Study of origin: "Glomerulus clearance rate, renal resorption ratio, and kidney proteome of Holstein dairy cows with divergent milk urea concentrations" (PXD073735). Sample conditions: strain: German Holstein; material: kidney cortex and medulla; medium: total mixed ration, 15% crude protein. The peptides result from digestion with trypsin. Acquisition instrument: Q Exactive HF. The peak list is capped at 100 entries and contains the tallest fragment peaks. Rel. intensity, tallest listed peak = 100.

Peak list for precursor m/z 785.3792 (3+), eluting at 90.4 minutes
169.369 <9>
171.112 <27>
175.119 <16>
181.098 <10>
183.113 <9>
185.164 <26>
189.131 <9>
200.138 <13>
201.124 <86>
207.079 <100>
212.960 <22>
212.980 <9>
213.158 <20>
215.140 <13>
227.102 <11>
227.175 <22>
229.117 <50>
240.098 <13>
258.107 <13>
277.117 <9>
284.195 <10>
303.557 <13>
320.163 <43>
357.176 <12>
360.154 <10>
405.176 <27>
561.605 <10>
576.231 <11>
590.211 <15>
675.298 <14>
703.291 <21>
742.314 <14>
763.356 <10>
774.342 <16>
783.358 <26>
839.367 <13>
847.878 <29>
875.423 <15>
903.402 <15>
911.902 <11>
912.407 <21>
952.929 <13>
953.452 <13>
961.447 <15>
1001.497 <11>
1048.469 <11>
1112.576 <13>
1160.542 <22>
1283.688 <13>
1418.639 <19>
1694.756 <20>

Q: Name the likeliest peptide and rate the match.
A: DLMDDLKSELSGNFEQVILGM (99%)

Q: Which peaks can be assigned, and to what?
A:
int. LG	171.112
int. VI-CO	185.164
a2	201.124
y2	207.079
int. VI	213.158
int. IL	227.175
b2	229.117
int. EQ-H2O	240.098
int. EQ	258.107
int. FE	277.117
int. ILG	284.195
y3	320.163
int. EQV	357.176
b3	360.154
int. FEQ	405.176
b5	590.211
a6	675.298
b6	703.291
b14-H2O 2+	774.342
b14 2+	783.358
b15-NH3 2+	839.367
b15 2+	847.878
b16-NH3 2+	903.402
b16 2+	911.902
b16 2+ 13C	912.407
b17-NH3 2+	952.929
b17 2+	961.447
b10	1160.542
b13	1418.639
b15	1694.756

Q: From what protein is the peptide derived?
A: Annexin A4 (ANXA4, P13214), residues 63 to 83.

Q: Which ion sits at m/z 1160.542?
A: What appears at m/z 1160.542 is b10, namely the first 10 residues (DLMDDLKSEL), charge 1+.

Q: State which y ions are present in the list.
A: y2 and y3.

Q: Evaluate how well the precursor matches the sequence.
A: With a calculated m/z of 785.3800, the error comes to -1.0 ppm.